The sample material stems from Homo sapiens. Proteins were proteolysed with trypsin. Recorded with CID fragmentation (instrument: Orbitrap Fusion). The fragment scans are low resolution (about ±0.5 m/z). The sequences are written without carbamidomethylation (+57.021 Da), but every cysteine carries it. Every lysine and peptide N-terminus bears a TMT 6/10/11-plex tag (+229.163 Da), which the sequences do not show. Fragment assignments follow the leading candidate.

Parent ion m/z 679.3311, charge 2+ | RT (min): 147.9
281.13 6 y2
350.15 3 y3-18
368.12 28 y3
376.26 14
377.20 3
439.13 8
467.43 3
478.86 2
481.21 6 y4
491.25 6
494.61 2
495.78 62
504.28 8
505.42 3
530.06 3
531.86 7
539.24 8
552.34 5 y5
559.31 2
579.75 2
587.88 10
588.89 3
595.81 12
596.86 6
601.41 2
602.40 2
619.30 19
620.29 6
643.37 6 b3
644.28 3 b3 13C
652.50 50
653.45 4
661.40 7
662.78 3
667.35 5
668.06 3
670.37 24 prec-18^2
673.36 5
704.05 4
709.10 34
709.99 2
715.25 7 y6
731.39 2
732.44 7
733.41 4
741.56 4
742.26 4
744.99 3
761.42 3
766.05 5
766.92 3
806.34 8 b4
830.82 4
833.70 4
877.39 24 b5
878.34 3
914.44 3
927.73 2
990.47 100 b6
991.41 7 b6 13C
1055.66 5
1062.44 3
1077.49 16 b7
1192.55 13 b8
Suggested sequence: SYYYAISDF
Reliability: secure
Error: +2.6 ppm; Intensity explained: 41%; Bond coverage: 6 of 8; Neutral mass: 1356.648 Da; Residues whose order the peaks leave open: S1-Y3